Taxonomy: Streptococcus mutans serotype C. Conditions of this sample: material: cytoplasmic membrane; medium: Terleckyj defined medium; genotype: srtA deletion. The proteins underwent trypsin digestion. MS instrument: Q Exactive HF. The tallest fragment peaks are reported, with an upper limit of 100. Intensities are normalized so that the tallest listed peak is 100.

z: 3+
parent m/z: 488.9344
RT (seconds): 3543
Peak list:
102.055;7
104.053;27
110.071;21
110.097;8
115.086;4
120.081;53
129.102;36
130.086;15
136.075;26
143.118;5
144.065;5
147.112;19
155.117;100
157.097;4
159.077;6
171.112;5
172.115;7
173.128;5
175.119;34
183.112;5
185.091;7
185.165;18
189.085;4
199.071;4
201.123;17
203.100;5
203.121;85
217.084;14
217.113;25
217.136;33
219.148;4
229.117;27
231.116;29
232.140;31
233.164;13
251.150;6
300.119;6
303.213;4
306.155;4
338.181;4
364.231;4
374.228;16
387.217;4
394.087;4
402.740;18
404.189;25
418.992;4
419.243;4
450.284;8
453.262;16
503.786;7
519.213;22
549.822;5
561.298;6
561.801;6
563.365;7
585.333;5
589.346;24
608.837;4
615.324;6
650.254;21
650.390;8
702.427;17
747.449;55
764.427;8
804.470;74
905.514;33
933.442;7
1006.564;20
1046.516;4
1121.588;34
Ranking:
#1 VMIDTTGPSLFKR: 0.99
Modifications: none
Share of listed intensity explained: 50%
Backbone bonds with an ion: 10 of 12
Protein: Class I SAM-dependent RNA methyltransferase (IGS65_005550, A0AAX1K0U0)
Taxon: Streptococcus mutans
Order taken from the database: V1-M2, P8-S9
Fragment ions: 175.119 y1, 303.213 y2, 450.284 y3, 563.365 y4, 747.449 y6, 374.228 y6^2, 804.470 y7, 402.740 y7^2, 905.514 y8, 453.262 y8^2, 1006.564 y9, 503.786 y9^2, 1121.588 y10, 561.298 y10^2, 231.116 b2, 608.837 y11-H2O^2, 203.121 a2, 157.097 internal PS-CO, 159.077 internal TG, 173.128 internal SL-CO, 183.112 internal SL-H2O, 185.091 internal PS, 201.123 internal SL, 203.100 internal TT, 229.117 internal ID, 104.053 Imm-M, 120.081 Imm-F, 561.801 y10^2+i